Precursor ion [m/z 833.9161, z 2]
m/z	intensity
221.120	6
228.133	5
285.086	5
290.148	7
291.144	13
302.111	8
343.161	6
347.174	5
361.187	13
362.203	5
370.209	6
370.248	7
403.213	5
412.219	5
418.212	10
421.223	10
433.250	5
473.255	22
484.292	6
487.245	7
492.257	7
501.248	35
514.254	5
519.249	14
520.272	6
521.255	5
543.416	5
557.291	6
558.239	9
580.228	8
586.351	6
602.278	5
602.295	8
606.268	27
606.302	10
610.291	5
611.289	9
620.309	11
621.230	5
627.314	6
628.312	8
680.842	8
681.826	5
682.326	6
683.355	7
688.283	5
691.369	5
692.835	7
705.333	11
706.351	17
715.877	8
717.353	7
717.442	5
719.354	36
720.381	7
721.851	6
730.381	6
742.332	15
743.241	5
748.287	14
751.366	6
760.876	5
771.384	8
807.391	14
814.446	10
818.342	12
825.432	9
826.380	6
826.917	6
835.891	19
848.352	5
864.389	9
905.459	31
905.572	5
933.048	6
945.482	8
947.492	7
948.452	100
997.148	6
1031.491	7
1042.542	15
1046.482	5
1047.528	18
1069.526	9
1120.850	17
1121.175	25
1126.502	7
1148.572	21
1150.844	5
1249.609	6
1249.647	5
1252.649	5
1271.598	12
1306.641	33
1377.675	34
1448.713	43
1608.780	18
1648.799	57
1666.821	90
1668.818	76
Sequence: FAAAGTTVIDNSSAWR
Certainty: 0.99
Chemical formula: C73H111N21O24 | Precursor mass error: +3.9 ppm | Intensity explained: 38% | From protein: Aspartate-semialdehyde dehydrogenase (asd, A0A1J7BVL8) | Protein positions: 82-97 | Taxon: Flavobacterium johnsoniae | Measured neutral mass: 1665.818 Da
Annotation:
mz,ion
290.148,b3
343.161,internal-IDN
361.187,b4
418.212,b5
501.248,b6-H2O
519.249,b6
602.295,b7-H2O
606.302,y5
620.309,b7
751.366,y15-H2O++
814.446,b9-H2O
818.342,y7-NH3
947.492,b10
948.452,y8
1047.528,y9
1148.572,b12
1249.609,y11
1306.641,b14
1377.675,y13
1448.713,y14
1666.821,parent

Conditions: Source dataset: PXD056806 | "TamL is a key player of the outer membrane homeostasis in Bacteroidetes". organism=Flavobacterium johnsoniae. The sample: medium: CYE medium. The proteins had been digested by trypsin. Mass spectrometer: timsTOF Pro.